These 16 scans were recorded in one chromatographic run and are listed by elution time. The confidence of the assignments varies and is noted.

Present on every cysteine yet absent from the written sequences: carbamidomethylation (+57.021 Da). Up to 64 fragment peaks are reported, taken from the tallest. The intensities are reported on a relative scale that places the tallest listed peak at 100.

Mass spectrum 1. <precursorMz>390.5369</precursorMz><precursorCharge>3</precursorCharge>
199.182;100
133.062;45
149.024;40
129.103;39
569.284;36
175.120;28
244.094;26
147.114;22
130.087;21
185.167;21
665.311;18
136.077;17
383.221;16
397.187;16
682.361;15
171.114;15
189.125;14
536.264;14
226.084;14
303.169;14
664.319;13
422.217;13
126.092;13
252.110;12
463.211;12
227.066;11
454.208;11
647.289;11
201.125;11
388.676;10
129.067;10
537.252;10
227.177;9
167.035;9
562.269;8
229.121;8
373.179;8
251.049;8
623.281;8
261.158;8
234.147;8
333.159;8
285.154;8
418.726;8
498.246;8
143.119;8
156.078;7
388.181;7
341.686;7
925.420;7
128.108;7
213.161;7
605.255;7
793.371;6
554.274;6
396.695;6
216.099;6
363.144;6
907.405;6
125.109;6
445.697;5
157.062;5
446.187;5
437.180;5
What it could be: unidentified

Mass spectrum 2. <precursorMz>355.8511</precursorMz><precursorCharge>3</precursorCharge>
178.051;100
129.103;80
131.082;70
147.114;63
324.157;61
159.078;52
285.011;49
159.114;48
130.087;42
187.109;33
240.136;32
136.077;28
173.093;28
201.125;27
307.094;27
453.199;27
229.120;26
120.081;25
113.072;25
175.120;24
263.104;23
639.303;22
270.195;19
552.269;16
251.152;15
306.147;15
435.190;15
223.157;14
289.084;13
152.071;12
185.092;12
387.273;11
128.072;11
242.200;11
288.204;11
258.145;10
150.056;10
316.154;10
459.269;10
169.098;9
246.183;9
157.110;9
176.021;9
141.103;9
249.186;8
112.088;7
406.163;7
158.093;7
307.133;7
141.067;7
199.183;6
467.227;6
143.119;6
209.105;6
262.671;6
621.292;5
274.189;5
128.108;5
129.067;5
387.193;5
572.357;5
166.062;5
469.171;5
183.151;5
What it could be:
- DLERYDVR | tentative
Fragment ions: 136.077 -> imm Y; 201.125 -> a2; 229.120 -> b2; 175.120 -> y1; 552.269 -> y4; 157.110 -> y1-H2O; 112.088 -> imm R-NH3; 158.093 -> y1-NH3; 274.189 -> y2

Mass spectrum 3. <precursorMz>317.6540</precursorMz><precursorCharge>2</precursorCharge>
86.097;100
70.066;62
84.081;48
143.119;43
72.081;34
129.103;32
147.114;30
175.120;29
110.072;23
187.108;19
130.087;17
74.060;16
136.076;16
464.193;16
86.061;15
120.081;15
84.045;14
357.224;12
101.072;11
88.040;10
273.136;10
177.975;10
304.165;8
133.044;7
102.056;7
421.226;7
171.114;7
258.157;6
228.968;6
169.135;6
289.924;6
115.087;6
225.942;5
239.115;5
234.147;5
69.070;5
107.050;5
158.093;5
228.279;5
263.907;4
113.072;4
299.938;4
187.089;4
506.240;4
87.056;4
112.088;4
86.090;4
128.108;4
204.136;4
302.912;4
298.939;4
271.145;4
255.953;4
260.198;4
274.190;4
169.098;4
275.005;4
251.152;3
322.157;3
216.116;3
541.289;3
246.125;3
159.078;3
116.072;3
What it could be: no peptide assigned

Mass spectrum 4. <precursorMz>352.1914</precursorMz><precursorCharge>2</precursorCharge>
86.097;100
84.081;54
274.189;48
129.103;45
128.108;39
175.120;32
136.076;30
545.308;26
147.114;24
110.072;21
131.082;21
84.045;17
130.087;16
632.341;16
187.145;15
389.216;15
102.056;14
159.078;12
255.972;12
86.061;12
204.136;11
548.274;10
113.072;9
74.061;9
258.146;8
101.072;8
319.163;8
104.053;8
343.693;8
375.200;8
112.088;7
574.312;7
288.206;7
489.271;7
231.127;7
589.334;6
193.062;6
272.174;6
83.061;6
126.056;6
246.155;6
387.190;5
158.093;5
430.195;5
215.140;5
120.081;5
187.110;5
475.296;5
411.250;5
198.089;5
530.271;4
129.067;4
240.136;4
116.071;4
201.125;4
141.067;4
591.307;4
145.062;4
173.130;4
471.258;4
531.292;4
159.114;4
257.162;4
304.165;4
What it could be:
- ASGVDVR | good
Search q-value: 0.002
Fragment ions: 274.189 -> y2; 175.120 -> y1; 545.308 -> y5; 131.082 -> a2; 632.341 -> y6; 389.216 -> y3; 159.078 -> b2; 112.088 -> imm R-NH3; 158.093 -> y1-NH3; 430.195 -> b5; 198.089 -> b3-H2O; 141.067 -> b2-H2O; 471.258 -> y4-NH3; 257.162 -> y2-NH3

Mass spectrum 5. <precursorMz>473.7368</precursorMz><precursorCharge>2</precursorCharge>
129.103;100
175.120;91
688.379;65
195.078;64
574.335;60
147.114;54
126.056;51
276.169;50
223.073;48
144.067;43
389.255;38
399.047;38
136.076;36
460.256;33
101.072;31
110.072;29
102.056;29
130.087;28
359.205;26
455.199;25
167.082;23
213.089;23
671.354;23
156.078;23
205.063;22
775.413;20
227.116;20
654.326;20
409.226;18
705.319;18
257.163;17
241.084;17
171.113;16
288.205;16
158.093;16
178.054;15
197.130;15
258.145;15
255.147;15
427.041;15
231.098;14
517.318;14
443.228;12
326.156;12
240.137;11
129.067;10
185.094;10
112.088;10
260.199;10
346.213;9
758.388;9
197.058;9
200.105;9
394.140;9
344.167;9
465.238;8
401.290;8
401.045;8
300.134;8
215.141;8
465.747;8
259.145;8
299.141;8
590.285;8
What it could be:
- QIDSDVNR | tentative
Fragment ions: 175.120 -> y1; 101.072 -> a1; 705.319 -> y6; 158.093 -> y1-NH3; 112.088 -> imm R-NH3; 590.285 -> y5

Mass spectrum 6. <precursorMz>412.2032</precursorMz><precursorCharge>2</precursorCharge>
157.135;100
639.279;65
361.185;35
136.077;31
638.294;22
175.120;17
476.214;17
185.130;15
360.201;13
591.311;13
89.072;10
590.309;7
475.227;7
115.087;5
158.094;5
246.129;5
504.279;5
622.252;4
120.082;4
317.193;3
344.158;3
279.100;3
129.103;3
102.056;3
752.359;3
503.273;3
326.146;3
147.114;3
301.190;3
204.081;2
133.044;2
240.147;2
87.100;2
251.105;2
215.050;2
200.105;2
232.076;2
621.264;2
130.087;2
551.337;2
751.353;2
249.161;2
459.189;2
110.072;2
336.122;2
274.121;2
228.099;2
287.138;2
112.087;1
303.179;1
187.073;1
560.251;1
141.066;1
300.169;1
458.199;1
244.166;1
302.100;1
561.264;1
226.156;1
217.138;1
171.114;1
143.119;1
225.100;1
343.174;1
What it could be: unidentified

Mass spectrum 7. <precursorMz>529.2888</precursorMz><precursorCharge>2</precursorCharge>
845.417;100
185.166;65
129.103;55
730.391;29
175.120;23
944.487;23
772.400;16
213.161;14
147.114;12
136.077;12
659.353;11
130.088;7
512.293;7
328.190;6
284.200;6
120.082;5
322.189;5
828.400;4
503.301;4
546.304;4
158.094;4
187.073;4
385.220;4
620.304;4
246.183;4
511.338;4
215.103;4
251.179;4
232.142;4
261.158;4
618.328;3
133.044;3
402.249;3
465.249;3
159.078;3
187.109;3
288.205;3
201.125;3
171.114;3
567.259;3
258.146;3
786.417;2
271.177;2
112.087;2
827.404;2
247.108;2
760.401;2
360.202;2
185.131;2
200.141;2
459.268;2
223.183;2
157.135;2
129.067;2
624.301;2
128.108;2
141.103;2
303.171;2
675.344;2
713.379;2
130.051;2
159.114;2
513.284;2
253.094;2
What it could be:
- IVDAEQNIR | firm
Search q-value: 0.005
Fragment ions: 845.417 -> y7; 185.166 -> a2; 730.391 -> y6; 175.120 -> y1; 944.487 -> y8; 213.161 -> b2; 659.353 -> y5; 328.190 -> b3; 158.094 -> y1-NH3; 187.073 -> internal-DA; 385.220 -> y3-NH3; 215.103 -> internal-VD; 402.249 -> y3; 159.078 -> internal-DA-CO; 187.109 -> internal-VD-CO; 288.205 -> y2; 271.177 -> y2-NH3; 112.087 -> imm R-NH3; 827.404 -> y7-H2O; 513.284 -> y4-NH3

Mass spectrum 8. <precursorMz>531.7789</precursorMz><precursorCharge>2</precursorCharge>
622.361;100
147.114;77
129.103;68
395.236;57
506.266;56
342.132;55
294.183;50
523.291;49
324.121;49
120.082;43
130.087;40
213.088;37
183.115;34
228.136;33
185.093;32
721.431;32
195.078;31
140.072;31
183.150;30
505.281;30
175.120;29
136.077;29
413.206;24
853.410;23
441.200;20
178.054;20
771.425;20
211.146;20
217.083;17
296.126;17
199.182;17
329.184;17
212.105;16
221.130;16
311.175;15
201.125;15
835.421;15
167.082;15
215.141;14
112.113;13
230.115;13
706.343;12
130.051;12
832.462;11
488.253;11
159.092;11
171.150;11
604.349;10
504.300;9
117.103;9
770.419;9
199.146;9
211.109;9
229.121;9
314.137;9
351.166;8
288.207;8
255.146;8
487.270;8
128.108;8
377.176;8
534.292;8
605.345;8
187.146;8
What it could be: not identified

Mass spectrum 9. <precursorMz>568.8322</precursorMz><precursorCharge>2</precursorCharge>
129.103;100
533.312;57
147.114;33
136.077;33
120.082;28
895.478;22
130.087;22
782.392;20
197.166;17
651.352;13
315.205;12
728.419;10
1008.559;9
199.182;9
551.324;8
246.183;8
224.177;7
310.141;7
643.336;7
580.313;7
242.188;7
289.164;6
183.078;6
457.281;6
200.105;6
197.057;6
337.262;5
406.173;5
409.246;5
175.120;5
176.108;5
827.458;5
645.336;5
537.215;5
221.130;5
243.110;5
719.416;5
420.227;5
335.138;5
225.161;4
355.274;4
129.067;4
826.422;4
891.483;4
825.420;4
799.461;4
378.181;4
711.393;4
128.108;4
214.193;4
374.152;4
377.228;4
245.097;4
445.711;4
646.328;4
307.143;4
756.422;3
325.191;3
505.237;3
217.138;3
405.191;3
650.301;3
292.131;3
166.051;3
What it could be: unassigned

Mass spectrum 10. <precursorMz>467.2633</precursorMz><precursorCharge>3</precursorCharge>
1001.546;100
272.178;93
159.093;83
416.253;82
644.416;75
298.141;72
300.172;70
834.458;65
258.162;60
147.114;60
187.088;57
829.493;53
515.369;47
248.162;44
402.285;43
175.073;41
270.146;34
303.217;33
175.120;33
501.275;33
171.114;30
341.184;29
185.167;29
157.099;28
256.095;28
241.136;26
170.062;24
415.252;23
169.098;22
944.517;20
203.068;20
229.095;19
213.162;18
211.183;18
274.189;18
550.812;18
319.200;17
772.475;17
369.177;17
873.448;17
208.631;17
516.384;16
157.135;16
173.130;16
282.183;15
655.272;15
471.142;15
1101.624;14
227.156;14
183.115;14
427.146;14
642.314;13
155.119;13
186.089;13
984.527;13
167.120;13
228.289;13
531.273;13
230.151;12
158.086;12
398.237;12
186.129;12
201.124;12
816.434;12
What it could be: no reliable match

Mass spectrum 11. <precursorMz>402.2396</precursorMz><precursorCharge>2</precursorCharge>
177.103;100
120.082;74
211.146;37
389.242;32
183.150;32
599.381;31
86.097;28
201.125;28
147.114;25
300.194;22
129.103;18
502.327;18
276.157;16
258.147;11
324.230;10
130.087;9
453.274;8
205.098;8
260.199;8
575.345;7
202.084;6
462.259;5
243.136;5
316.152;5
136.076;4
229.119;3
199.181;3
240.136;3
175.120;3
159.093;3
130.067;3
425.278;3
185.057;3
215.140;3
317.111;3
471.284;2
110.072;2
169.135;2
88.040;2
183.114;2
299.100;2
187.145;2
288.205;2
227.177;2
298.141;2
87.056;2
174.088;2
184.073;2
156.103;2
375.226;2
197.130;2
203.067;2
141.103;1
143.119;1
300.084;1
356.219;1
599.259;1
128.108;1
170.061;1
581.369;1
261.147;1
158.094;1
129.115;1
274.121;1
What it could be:
- GFPIIEK | good
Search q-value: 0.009
Fragment ions: 177.103 -> a2; 120.082 -> imm F; 211.146 -> internal-PI; 389.242 -> y3; 183.150 -> internal-PI-CO; 599.381 -> y5; 86.097 -> imm L/I; 147.114 -> y1; 300.194 -> y5^2+; 129.103 -> y1-H2O; 502.327 -> y4; 276.157 -> y2; 258.147 -> y2-H2O; 324.230 -> internal-PII; 130.087 -> y1-NH3; 453.274 -> internal-PIIE; 205.098 -> b2; 243.136 -> internal-IE; 199.181 -> internal-II-CO; 215.140 -> internal-IE-CO; 227.177 -> internal-II; 356.219 -> internal-IIE; 581.369 -> y5-H2O

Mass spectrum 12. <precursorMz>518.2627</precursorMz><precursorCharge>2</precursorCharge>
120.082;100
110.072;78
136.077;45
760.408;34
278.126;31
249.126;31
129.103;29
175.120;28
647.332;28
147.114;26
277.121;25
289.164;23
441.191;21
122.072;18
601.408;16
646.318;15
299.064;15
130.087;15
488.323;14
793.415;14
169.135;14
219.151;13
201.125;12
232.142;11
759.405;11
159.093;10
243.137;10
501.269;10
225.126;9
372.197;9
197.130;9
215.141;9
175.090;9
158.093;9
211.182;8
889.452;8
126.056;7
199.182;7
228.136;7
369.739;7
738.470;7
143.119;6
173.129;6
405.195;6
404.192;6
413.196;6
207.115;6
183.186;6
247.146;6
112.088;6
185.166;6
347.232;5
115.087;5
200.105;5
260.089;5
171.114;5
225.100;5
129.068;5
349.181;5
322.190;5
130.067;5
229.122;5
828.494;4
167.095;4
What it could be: no confident match

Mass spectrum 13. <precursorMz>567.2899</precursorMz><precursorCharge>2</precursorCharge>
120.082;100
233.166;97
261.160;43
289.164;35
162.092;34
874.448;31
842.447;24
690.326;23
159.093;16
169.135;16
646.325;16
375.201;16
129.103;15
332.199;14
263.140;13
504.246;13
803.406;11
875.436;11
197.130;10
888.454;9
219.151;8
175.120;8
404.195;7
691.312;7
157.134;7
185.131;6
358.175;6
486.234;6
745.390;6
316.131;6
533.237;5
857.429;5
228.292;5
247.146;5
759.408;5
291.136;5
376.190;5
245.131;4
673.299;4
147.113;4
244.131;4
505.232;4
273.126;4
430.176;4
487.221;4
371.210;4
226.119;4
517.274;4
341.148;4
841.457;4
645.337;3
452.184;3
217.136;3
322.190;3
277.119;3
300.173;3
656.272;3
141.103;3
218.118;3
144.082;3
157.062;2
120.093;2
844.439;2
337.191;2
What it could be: unassigned

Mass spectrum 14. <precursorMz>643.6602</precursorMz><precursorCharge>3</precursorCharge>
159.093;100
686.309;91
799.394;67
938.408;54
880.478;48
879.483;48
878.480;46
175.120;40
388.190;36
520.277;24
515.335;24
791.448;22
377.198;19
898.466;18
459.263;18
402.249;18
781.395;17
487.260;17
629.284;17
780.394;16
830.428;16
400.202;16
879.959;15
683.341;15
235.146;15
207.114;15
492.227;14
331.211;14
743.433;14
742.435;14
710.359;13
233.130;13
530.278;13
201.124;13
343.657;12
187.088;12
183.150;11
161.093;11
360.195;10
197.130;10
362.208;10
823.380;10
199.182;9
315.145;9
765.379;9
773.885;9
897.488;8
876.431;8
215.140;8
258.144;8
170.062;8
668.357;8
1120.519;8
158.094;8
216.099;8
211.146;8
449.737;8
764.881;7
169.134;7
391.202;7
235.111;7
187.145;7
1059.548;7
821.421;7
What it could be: no confident match

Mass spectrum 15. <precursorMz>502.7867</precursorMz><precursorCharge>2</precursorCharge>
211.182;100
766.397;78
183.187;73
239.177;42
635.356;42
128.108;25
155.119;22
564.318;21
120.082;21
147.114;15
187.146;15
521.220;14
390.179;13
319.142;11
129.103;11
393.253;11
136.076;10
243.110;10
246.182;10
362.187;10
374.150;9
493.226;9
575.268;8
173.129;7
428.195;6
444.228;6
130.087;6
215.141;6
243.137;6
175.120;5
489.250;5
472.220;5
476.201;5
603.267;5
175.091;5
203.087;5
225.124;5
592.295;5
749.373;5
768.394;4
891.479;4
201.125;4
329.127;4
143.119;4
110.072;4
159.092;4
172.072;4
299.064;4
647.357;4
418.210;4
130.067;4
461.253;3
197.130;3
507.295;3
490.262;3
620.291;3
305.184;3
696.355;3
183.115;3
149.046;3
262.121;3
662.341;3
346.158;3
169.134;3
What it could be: unassigned

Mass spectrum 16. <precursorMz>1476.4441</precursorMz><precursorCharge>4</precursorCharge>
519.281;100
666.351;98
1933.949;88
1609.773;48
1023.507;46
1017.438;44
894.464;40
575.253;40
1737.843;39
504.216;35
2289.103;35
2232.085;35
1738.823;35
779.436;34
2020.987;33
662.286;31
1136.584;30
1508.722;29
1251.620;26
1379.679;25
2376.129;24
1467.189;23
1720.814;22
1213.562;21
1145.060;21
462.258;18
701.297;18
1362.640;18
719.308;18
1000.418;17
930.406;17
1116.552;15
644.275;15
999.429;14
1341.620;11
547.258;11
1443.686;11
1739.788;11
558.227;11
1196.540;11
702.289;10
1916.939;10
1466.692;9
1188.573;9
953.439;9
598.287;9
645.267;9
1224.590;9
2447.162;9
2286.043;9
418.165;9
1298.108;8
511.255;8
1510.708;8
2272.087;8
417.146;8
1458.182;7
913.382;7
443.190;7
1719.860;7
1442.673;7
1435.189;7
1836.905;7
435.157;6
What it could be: unidentified
A peptide near this m/z would explain some peaks: NIEM(+15.99)ASGPNSPVQTEQDIEDIFGDSLK, 2+, precursor 1475.70. Ions: 462.258 -> y4; 504.216 -> b4; 519.281 -> y5; 575.253 -> b5; 662.286 -> b6; 666.351 -> y6; 719.308 -> b7; 1136.584 -> y10; 1933.949 -> y17; 2289.103 -> y21; 2376.129 -> y22; 2447.162 -> y23

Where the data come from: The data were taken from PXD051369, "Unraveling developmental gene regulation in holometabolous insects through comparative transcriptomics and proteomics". Sample organism: Bombyx mori. Sample details: material: whole animal; time: egg, freshly laid (white); stage: egg. The proteins had been digested by trypsin. Instrument = Orbitrap Exploris 480; fragmentation = HCD.